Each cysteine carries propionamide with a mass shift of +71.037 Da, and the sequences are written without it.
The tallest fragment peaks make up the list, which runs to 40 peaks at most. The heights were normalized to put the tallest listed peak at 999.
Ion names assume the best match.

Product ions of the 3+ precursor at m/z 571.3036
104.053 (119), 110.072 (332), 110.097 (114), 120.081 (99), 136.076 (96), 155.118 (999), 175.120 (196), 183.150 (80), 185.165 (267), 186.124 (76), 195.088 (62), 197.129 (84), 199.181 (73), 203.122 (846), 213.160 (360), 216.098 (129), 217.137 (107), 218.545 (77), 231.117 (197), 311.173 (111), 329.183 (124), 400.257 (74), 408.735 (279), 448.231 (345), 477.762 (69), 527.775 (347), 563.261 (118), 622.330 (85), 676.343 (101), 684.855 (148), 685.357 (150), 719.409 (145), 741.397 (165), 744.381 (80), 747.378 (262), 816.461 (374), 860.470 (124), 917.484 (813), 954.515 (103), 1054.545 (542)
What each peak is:
M immonium 104.053
H immonium 110.072
y1 175.120
internal HG 195.088
a2 203.122
internal TN 216.098
b2 231.117
internal LTN-H2O 311.173
internal LTN 329.183
y3 448.231
y9^2 527.775
y4 563.261
y5 676.343
y12^2 684.855
y12^2 iso1 685.357
y13^2 741.397
y6 747.378
y7 860.470
y8 917.484
y9 1054.545
Top candidate: VMLTNVHGIALDSWR [very strong]
Modified residues: none | Elemental formula: C76H122N22O21S | Calculated mass: 1710.8876 Da | Error: +0.8 ppm | Matched intensity: 59% | Cleavages seen: 10 of 14 | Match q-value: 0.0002 | Residues the ladder does not order: V1-M2, T4-V6, S13-W14

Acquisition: The enzyme used for digestion was trypsin. Measurements were performed with Q Exactive as the instrument.